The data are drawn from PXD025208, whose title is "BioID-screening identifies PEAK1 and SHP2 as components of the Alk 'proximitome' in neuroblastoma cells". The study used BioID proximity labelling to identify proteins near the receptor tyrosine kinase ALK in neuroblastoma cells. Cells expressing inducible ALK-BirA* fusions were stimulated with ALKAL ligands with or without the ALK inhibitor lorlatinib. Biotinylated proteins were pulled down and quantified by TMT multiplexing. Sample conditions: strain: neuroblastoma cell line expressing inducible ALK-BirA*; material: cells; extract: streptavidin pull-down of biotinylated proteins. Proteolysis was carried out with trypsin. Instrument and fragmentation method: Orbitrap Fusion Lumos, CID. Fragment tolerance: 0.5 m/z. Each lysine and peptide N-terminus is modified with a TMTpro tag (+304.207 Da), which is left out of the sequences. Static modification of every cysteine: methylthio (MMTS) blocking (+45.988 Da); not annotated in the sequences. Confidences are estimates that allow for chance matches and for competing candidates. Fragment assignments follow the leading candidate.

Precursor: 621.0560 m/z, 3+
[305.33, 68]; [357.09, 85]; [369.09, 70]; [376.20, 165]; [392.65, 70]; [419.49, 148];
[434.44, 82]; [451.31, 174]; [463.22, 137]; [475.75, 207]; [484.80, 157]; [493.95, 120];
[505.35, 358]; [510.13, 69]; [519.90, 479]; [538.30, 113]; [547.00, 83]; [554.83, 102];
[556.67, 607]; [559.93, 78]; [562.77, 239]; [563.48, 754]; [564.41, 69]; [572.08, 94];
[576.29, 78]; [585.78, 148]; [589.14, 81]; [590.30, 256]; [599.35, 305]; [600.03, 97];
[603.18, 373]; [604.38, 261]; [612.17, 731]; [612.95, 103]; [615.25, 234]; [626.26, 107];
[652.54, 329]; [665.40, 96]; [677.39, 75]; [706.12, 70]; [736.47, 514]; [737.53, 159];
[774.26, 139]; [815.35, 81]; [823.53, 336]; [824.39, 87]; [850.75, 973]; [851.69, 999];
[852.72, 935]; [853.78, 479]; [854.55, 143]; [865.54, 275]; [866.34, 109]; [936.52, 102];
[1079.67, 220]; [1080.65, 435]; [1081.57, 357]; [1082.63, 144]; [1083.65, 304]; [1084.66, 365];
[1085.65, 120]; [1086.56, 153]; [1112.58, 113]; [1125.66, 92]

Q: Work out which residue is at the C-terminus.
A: Lysine [K].

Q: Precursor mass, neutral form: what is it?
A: That works out to 1860.146 Da: (m/z − 1.00728) × 3.

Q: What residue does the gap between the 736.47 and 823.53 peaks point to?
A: Gap of 87.06 observed, consistent with residue mass 87.03 for serine (S).

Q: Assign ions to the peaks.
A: y1 451.31; y2 538.30; y4 736.47; y5 823.53; y6 936.52; y8^2+ 562.77; b3^2+ 463.22; b4^2+ 519.90; b5 1125.66; b5^2+ 563.48; b6^2+ 612.17; b8^2+ 706.12; precursor-H2O^3+ 615.25; y5 isotope 824.39

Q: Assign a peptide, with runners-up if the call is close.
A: KTSLSPTSK (confidence 99%)

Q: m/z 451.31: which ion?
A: The signal at m/z 451.31 corresponds to y1, namely the last residue (K), charge 1+.

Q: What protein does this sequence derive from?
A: EH domain-binding protein 1 (EHBP1, Q8NDI1), residues 755 to 763.

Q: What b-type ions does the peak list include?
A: b3, b4, b5, b6 and b8.